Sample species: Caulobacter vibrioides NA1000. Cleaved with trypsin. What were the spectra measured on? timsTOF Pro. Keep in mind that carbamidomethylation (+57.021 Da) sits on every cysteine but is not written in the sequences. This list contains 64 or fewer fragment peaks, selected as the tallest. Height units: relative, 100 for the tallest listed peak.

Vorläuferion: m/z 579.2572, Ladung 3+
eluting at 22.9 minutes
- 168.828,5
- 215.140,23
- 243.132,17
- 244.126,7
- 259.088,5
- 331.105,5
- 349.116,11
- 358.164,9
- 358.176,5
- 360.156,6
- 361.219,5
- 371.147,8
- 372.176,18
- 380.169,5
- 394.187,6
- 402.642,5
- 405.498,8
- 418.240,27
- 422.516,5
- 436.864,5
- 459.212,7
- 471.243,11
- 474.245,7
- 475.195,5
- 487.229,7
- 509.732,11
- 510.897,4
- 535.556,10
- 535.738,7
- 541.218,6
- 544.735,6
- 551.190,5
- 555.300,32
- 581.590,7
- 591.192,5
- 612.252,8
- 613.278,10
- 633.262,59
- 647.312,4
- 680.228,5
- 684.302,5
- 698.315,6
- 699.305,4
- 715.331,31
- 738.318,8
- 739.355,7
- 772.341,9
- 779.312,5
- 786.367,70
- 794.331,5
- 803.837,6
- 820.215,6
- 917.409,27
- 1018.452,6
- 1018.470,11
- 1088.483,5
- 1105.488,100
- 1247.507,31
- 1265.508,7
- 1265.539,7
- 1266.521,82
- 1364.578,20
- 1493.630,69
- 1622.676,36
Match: LEEVCSTMACHGSVR, probability 0.99
Modified residues: only the fixed ones | Formula: C68H114N22O25S3 | Calculated mass: 1734.7488 Da | Error: +0.6 ppm | Intensity explained: 67% | Cleavages seen: 12 of 14 | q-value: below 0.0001 | Neutral mass: 1734.750 Da | Order not fixed by the main ion series: S13-R15
Assignments: 361.219 [y_3] | 418.240 [y_4] | 555.300 [y_5] | 715.331 [y_6] | 358.164 [y_6²⁺] | 786.367 [y_7] | 917.409 [y_8] | 459.212 [y_8²⁺] | 1018.452 [y_9] | 509.732 [y_9²⁺] | 1105.488 [y_10] | 1265.508 [y_11] | 633.262 [y_11²⁺] | 1364.578 [y_12] | 1493.630 [y_13] | 1622.676 [y_14] | 243.132 [b_2] | 372.176 [b_3] | 471.243 [b_4] | 544.735 [y_10-NH3²⁺] | 1247.507 [y_11-H2O] | 738.318 [y_13-H2O²⁺] | 215.140 [a_2] | 331.105 [int CST-H2O] | 349.116 [int CST]